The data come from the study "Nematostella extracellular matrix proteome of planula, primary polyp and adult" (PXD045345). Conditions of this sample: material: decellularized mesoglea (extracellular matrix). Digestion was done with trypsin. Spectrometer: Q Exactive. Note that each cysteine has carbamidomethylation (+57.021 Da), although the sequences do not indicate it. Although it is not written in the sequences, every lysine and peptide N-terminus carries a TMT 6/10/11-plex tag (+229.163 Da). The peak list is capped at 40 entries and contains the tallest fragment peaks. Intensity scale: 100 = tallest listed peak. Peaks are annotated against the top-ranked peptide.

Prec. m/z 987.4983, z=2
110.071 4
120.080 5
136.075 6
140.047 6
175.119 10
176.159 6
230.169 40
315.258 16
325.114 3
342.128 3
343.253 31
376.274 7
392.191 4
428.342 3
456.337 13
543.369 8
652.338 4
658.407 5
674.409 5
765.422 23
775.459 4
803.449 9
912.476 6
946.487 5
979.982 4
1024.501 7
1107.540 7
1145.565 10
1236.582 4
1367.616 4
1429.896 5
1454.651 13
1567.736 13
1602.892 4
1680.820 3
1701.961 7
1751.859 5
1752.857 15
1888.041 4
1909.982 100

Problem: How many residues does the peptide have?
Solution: Number of residues: 16.

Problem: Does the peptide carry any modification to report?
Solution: Reportable modification: yes; oxidation on M6.

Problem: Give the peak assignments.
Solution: 175.119 y1 +R | 652.338 y6 | 765.422 y7 +I | 1024.501 y10 +GSD | 343.253 b1 +I | 456.337 b2 +I | 543.369 b3 +S | 674.409 b4 +M | 803.449 b5 +E | 392.191 y3-NH3 | 1107.540 y11-CH4SO | 1236.582 y12-CH4SO | 1367.616 y13-CH4SO | 1454.651 y14-CH4SO | 1567.736 y15-CH4SO | 1145.565 b9-CH4SO | 315.258 a1 | 428.342 a2 | 775.459 a5 | 120.080 imm. F | 230.169 intact tag

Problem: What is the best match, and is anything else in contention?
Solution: IISMEM(+15.99)GSDIGSVFSR, 99%